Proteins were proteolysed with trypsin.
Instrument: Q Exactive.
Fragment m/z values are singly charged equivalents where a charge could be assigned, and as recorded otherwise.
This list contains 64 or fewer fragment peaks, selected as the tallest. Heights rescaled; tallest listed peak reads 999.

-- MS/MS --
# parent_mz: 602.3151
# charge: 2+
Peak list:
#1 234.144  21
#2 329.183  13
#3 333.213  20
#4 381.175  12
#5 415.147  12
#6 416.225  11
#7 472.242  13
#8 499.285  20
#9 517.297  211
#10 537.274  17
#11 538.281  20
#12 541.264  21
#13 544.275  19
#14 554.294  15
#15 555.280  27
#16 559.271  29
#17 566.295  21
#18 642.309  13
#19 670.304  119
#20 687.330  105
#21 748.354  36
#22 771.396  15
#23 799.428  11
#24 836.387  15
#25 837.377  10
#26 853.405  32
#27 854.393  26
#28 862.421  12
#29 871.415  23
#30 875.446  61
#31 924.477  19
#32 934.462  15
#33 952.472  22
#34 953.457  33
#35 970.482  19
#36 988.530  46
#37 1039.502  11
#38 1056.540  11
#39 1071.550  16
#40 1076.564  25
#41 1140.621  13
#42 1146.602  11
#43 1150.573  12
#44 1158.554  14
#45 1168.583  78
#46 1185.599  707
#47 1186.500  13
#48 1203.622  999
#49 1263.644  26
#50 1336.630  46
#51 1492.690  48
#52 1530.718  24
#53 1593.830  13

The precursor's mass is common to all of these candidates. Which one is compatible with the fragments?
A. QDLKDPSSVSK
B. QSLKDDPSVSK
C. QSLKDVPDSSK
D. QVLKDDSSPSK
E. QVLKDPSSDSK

Option B, QSLKDDPSVSK.

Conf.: 0.99
What each peak is: y2 = 234.144 | b3 = 329.183 | y3 = 333.213 | int(DDPS) = 415.147 | int(LKDD) = 472.242 | y5-H2O = 499.285 | y5 = 517.297 | y10^2 = 538.281 | b5-H2O = 554.294 | b5-NH3 = 555.280 | b6-NH3 = 670.304 | b6 = 687.330 | b8-H2O = 853.405 | b8-NH3 = 854.393 | b8 = 871.415 | y8 = 875.446 | b9-H2O = 952.472 | b9-NH3 = 953.457 | b9 = 970.482 | y9 = 988.530 | b10-H2O = 1039.502 | precursor = 1203.622